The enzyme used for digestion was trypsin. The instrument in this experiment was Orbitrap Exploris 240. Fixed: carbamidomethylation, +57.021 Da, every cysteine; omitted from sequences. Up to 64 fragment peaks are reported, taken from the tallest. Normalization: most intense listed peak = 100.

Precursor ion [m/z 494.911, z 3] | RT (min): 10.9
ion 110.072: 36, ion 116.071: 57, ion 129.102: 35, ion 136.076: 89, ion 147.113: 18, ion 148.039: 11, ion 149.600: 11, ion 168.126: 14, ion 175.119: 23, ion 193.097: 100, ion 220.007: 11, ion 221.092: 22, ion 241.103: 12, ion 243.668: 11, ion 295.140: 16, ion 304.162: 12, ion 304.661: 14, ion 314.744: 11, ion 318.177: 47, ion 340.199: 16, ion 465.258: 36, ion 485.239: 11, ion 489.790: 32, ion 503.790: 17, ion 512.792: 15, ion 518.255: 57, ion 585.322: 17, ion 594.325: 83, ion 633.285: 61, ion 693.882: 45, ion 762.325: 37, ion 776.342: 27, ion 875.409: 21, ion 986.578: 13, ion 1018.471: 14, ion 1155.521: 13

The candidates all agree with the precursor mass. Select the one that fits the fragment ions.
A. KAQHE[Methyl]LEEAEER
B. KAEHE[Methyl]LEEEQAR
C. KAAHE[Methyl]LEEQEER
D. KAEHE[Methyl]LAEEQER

Answer A: KAQHE[Methyl]LEEAEER. b and y ions with a match: 9 for A, 1 for B, 2 for C and 2 for D.

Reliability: 0.90
Explained peaks: 175.119 y1 +R; 304.162 y2 +E; 633.285 y5 +EAE; 762.325 y6 +E; 875.409 y7 +L; 1018.471 y8 +E[Methyl]; 1155.521 y9 +H; 465.258 b4; 304.661 b5²⁺ +E[Methyl]; 110.072 H immonium